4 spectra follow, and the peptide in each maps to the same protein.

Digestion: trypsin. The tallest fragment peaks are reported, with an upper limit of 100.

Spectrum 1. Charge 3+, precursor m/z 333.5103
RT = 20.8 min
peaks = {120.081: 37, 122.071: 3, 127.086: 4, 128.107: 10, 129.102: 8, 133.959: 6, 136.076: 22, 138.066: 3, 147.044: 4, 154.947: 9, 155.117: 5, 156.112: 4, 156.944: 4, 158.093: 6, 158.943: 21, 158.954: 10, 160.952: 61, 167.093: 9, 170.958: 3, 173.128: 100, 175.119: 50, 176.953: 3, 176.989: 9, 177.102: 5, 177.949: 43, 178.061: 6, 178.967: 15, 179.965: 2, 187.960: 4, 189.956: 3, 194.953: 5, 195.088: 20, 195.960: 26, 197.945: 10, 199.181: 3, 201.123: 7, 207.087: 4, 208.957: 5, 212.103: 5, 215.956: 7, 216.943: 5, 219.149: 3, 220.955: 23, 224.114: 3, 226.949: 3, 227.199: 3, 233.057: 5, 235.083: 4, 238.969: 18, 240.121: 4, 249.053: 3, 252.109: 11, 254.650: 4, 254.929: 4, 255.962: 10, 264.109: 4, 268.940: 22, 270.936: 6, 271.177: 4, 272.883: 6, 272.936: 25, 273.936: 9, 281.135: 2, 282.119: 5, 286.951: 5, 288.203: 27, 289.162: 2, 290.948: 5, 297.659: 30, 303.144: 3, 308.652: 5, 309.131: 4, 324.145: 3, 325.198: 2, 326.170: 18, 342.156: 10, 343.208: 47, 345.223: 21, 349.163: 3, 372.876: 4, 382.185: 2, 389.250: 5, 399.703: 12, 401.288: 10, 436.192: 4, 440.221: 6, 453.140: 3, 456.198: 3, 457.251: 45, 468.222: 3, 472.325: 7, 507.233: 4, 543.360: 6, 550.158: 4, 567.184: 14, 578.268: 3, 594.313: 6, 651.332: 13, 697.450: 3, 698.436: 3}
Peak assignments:
- 175.12: y1 +R
- 343.21: y3 +PA
- 457.25: y4 +N
- 594.31: y5 +H
- 297.66: y5^2+
- 651.33: y6 +G
- 326.17: y6^2+
- 399.70: y7^2+ +F
- 201.12: b2 +TV
- 158.09: y1-17
- 325.20: y3-18
- 440.22: y4-17
- 173.13: a2
- 309.13: int(GHN)
- 342.16: int(FGH)
- 349.16: int(HNP)
- 456.20: int(FGHN)
- 120.08: imm(F)
Best match: TVFGHNPAR, near certain

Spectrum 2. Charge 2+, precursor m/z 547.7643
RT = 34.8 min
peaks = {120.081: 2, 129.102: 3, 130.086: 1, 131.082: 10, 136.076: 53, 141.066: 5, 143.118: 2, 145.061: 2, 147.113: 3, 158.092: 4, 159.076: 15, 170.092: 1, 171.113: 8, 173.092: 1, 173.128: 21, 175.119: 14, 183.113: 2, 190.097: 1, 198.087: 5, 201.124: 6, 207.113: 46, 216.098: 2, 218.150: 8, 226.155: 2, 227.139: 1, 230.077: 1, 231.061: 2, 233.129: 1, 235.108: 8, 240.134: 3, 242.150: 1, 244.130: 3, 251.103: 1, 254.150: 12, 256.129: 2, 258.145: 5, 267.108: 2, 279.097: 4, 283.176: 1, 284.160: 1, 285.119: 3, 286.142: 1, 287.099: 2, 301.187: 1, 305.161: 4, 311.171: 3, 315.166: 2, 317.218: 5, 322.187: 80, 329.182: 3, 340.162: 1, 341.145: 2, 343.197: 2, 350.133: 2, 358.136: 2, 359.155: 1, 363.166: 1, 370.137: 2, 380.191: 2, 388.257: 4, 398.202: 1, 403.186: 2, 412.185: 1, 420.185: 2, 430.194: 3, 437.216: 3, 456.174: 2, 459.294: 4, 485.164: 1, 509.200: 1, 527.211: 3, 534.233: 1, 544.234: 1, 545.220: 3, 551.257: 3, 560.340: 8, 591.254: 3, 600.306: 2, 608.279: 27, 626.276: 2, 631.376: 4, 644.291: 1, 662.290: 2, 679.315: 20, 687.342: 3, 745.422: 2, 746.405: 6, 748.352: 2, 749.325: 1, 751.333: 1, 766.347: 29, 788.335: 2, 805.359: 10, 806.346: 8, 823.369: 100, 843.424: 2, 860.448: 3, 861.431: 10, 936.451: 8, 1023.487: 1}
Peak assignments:
- 175.12: y1 +R
- 322.19: y2 +F
- 437.22: y3 +D
- 551.26: y4 +N
- 608.28: y5 +G
- 679.32: y6 +A
- 340.16: y6^2+
- 766.35: y7 +S
- 823.37: y8 +G
- 412.19: y8^2+
- 936.45: y9 +I
- 1023.49: y10 +S
- 159.08: b2 +AS
- 329.18: b4 +IG
- 158.09: y1-17
- 305.16: y2-17
- 420.19: y3-17
- 534.23: y4-17
- 591.25: y5-17
- 662.29: y6-17
- 749.33: y7-17
- 805.36: y8-18
- 806.35: y8-17
- 403.19: y8-18^2+
- 141.07: b2-18
- 254.15: b3-18
- 311.17: b4-18
- 398.20: b5-18
- 131.08: a2
- 301.19: a4
- 143.12: int(IG-28)
- 145.06: int(GS)
- 171.11: int(IG)
- 173.13: int(SI-28)
- 183.11: int(SI-18)
- 198.09: int(GSA-18)
- 201.12: int(SI)
- 216.10: int(GSA)
- 230.08: int(ND)
- 240.13: int(SIG-18)
- 258.15: int(SIG)
- 287.10: int(GND)
- 358.14: int(AGND)
- 120.08: imm(F)
Best match: ASIGSAGNDFR, near certain

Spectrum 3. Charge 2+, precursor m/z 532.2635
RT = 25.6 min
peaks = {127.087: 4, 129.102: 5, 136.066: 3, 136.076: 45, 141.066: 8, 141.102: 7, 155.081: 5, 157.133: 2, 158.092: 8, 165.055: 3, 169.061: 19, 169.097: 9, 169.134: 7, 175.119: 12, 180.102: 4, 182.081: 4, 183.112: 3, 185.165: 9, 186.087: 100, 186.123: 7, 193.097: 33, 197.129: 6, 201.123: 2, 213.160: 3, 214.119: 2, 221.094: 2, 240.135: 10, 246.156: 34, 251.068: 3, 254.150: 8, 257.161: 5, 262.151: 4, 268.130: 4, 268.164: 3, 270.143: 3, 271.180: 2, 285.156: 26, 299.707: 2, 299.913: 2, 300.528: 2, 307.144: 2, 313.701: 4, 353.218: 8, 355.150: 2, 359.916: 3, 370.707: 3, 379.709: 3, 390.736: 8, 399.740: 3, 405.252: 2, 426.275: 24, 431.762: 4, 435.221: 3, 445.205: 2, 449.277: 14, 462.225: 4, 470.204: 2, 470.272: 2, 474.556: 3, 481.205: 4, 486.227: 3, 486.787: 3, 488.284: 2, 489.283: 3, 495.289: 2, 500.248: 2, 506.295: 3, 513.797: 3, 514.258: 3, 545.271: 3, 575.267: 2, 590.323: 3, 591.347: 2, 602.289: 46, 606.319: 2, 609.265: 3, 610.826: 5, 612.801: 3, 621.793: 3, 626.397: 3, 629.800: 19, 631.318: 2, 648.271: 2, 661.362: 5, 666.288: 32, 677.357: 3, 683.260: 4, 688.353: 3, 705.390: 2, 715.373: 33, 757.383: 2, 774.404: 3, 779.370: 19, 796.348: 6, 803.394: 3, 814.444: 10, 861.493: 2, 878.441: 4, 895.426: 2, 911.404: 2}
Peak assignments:
- 175.12: y1 +R
- 246.16: y2 +A
- 462.23: y4 +TD
- 609.27: y5 +M[+15.9949]
- 666.29: y6 +G
- 779.37: y7 +I
- 878.44: y8 +V
- 186.09: b2 +AN
- 285.16: b3 +V
- 445.21: y4-17
- 545.27: y5-64
- 602.29: y6-64
- 648.27: y6-18
- 715.37: y7-64
- 814.44: y8-64
- 169.06: b2-17
- 268.13: b3-17
- 158.09: a2
- 257.16: a3
- 185.17: int(VI-28)
- 186.12: int(NV-28)
- 213.16: int(VI)
- 214.12: int(NV)
Best match: ANVIGM[+15.9949]TDAR, near certain

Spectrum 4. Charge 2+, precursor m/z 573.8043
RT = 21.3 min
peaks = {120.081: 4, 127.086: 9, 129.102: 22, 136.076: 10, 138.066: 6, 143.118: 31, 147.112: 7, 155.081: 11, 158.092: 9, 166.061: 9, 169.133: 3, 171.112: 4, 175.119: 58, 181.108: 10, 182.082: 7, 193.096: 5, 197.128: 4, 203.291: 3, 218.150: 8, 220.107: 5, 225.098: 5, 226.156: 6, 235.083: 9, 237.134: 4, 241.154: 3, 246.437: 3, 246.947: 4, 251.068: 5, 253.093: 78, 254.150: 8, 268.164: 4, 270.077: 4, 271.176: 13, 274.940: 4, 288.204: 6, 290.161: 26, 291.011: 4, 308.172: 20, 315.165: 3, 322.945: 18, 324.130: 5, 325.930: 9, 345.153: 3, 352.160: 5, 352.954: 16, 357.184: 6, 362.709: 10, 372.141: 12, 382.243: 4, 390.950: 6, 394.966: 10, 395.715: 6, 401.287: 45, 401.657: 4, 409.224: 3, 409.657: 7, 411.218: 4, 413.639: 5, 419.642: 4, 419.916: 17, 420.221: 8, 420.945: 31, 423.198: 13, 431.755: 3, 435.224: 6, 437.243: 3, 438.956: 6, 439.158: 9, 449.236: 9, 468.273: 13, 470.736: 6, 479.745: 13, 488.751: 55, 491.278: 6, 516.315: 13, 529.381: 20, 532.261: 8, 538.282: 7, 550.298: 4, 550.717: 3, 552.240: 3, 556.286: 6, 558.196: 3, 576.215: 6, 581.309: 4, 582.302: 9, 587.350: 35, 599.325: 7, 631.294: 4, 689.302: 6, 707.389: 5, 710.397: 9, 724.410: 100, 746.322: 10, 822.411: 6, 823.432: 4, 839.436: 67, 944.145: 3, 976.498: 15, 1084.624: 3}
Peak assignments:
- 175.12: y1 +R
- 288.20: y2 +L
- 401.29: y3 +I
- 516.32: y4 +D
- 587.35: y5 +A
- 724.41: y6 +H
- 362.71: y6^2+
- 839.44: y7 +D
- 420.22: y7^2+
- 976.50: y8 +H
- 488.75: y8^2+
- 538.28: y9^2+ +V
- 171.11: b2 +AV
- 308.17: b3 +H
- 423.20: b4 +D
- 631.29: b6 +HA
- 746.32: b7 +D
- 158.09: y1-17
- 271.18: y2-17
- 707.39: y6-17
- 822.41: y7-17
- 411.22: y7-18^2+
- 479.75: y8-18^2+
- 290.16: b3-18
- 143.12: a2
- 225.10: int(HD-28)
- 237.13: int(VH)
- 253.09: int(HD)
- 324.13: int(DHA)
- 352.16: int(VHD)
- 439.16: int(DHAD)
Best match: AVHDHADILR, near certain

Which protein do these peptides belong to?
Glutamine synthetase (glnA, A0A918PZ59, Echinicola pacifica).

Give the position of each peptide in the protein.
TVFGHNPAR (225-233), AVHDHADILR (365-374), ASIGSAGNDFR (375-385), ANVIGMTDAR (645-654).

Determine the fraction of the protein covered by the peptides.
Coverage: 40 of 710 residues, 6%.